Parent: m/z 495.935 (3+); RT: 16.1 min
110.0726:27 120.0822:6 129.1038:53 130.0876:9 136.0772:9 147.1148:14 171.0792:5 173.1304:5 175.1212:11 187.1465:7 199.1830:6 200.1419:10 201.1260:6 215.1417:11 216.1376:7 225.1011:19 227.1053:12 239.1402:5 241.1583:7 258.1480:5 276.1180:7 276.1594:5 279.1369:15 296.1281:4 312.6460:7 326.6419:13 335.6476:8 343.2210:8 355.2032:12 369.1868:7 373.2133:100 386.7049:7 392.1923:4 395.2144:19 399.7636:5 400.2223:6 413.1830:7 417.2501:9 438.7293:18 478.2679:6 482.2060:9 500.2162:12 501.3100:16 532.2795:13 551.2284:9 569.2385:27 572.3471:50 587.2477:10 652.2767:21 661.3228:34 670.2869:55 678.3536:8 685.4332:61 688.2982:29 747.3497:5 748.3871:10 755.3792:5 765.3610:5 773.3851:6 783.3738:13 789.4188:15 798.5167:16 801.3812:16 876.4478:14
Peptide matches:
* HSSTSSTIIAKPEK, 99%
Elemental formula: C63H108N18O23
Theoretical neutral mass: 1484.7835 Da
Explained intensity: 66%
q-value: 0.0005
Source protein: 5' nucleotidase B, isoform E (Nt5b, Q9VWV4)
Protein positions: 23-36
Order taken from the database: H1-S2, S3-T4
What each peak is:
147.11  y1+
276.16  y2+
373.21  y3+
501.31  y4+
572.35  y5+
685.43  y6+
343.22  y6++
798.52  y7+
399.76  y7++
225.10  b2+
413.18  b4+
500.22  b5+
587.25  b6+
688.30  b7+
801.38  b8+
129.10  y1-H2O+
130.09  y1-NH3+
258.15  y2-H2O+
355.20  y3-H2O+
482.21  b5-H2O+
569.24  b6-H2O+
670.29  b7-H2O+
335.65  b7-H2O++
783.37  b8-H2O+
392.19  b8-H2O++
773.39  a8+
187.15  TI-CO internal
200.14  AK internal
215.14  TI internal
227.11  PE internal
110.07  imm(H)

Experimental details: Organism: Drosophila melanogaster. Enzyme used for proteolysis: trypsin.